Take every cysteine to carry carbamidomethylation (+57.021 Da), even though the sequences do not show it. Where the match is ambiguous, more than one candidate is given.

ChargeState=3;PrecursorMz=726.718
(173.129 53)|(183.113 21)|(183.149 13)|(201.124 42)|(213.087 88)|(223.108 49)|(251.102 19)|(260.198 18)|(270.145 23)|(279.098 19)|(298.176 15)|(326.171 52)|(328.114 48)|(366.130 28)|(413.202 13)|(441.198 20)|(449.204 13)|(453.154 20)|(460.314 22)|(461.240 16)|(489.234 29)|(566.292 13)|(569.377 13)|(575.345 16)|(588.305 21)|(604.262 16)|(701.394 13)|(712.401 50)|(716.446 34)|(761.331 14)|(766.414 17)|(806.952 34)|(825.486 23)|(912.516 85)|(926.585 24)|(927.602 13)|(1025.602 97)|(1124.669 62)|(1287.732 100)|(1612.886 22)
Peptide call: ISSYDPDIYVLSIHDSIIK (0.99)
Molecular formula: C100H156N22O32 | Calculated monoisotopic mass: 2177.1256 Da | Intensity explained: 81% | Bond coverage: 11 of 18 | Protein: Protein Obscurin (Obsc, A8DYP0) | Protein positions: 3115-3133 | Stretches of unproven order: I1-S2, S3-D5, P6-I8, S16-I17, I18-K19
Assigned peaks:
(173.129 53) "a2"|(183.113 21) "b2-H2O"|(183.149 13) "?"|(201.124 42) "b2"|(213.087 88) "internal DP"|(223.108 49) "internal SY-CO"|(251.102 19) "internal SY"|(260.198 18) "y2"|(270.145 23) "b3-H2O"|(279.098 19) "internal YD"|(298.176 15) "?"|(326.171 52) "internal PDI"|(328.114 48) "internal DPD"|(366.130 28) "internal SYD"|(413.202 13) "?"|(441.198 20) "internal DPDI"|(449.204 13) "?"|(453.154 20) "?"|(460.314 22) "y4"|(461.240 16) "?"|(489.234 29) "internal PDIY"|(566.292 13) "?"|(569.377 13) "?"|(575.345 16) "y5"|(588.305 21) "internal PDIYV"|(604.262 16) "?"|(701.394 13) "?"|(712.401 50) "y6"|(716.446 34) "?"|(761.331 14) "?"|(766.414 17) "?"|(806.952 34) "y14^2"|(825.486 23) "y7"|(912.516 85) "y8"|(926.585 24) "?"|(927.602 13) "?"|(1025.602 97) "y9"|(1124.669 62) "y10"|(1287.732 100) "y11"|(1612.886 22) "y14"

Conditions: The sample comes from Drosophila melanogaster. Sample conditions: material: flight muscle. Peptides were generated by digestion with trypsin. MS instrument: Q Exactive HF | fragmentation: HCD.